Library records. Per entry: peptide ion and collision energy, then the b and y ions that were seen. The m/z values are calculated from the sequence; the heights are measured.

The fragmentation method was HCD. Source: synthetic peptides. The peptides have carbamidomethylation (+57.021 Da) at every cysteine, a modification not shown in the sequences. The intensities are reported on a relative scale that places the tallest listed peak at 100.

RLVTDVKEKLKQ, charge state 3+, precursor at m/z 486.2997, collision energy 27
147.076 [9] "y1";
270.192 [1] "b2";
275.171 [4] "y2";
323.200 [1] "y5(2+)";
369.261 [3] "b3";
387.248 [13] "y6(2+)";
388.255 [3] "y3";
436.782 [100] "y7(2+)";
470.309 [1] "b4";
471.274 [6] "b8(2+)";
494.295 [1] "y8(2+)";
516.350 [5] "y4";
535.322 [4] "b9(2+)";
585.336 [100] "b5";
591.864 [9] "b10(2+)";
594.353 [1] "y10(2+)";
645.393 [16] "y5";
650.895 [1] "y11(2+)";
655.911 [14] "b11(2+)";
684.404 [15] "b6";
773.488 [4] "y6";
812.499 [2] "b7";
941.541 [1] "b8";
1069.636 [1] "b9"

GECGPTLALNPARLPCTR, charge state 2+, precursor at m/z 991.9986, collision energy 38
175.119 [86] "y1";
187.071 [16] "b2";
276.167 [20] "y2";
347.102 [19] "b3";
404.123 [12] "b4";
436.197 [6] "y3";
533.250 [100] "y4";
542.788 [11] "y9(2+)";
599.330 [5] "y10(2+)";
602.224 [12] "b6";
634.848 [15] "y11(2+)";
646.334 [60] "y5";
691.390 [23] "y12(2+)";
715.308 [6] "b7";
786.345 [14] "b8";
790.440 [26] "y14(2+)";
818.951 [27] "y15(2+)";
898.967 [99] "y16(2+)";
1084.568 [5] "y9";
1197.652 [5] "y10";
1337.663 [15] "b13"

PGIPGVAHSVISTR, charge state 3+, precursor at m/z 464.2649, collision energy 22
155.081 [17] "b2";
175.119 [1] "y1";
268.166 [25] "b3";
363.199 [2] "y3";
365.206 [7] "b8(2+)";
400.225 [4] "y7(2+)";
408.722 [3] "b9(2+)";
422.240 [1] "b5";
435.743 [2] "y8(2+)";
458.256 [20] "b10(2+)";
476.283 [5] "y4";
485.277 [1] "y9(2+)";
513.788 [3] "y10(2+)";
514.798 [1] "b11(2+)";
521.308 [1] "b6";
558.314 [1] "b12(2+)";
562.315 [100] "y11(2+)";
575.351 [3] "y5";
592.345 [2] "b7";
618.857 [5] "y12(2+)";
647.367 [11] "y13(2+)";
662.383 [7] "y6";
799.442 [2] "y7";
870.479 [1] "y8"

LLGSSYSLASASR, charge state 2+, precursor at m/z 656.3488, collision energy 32
175.119 [25] "y1";
227.175 [48] "b2";
262.151 [4] "y2";
284.197 [16] "b3";
333.188 [9] "y3";
371.229 [4] "b4";
420.220 [21] "y4";
491.257 [31] "y5";
599.807 [4] "y12(2+)";
604.341 [19] "y6";
691.373 [47] "y7";
854.437 [32] "y8";
941.469 [29] "y9";
1028.501 [14] "y10";
1085.522 [100] "y11";
1198.606 [8] "y12"

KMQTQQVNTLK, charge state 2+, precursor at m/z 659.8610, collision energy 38
147.113 [100] "y1";
260.143 [28] "b2";
260.197 [57] "y2";
309.157 [8] "b5(2+)";
361.245 [45] "y3";
373.187 [15] "b6(2+)";
388.201 [34] "b3";
422.721 [5] "b7(2+)";
475.287 [83] "y4";
489.249 [13] "b4";
530.266 [10] "b9(2+)";
574.356 [59] "y5";
617.308 [37] "b5";
702.414 [32] "y6";
745.366 [61] "b6";
830.473 [24] "y7";
844.435 [47] "b7";
931.521 [61] "y8";
958.477 [30] "b8";
1059.579 [48] "y9";
1172.609 [6] "b10";
1190.620 [36] "y10"

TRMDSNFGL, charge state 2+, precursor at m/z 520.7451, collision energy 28
132.102 [34] "y1";
189.123 [57] "y2";
258.156 [3] "b2";
336.192 [8] "y3";
353.153 [4] "b6(2+)";
389.197 [2] "b3";
426.687 [10] "b7(2+)";
455.198 [5] "b8(2+)";
504.223 [9] "b4";
591.255 [6] "b5";
705.298 [100] "b6";
852.367 [62] "b7";
909.388 [54] "b8"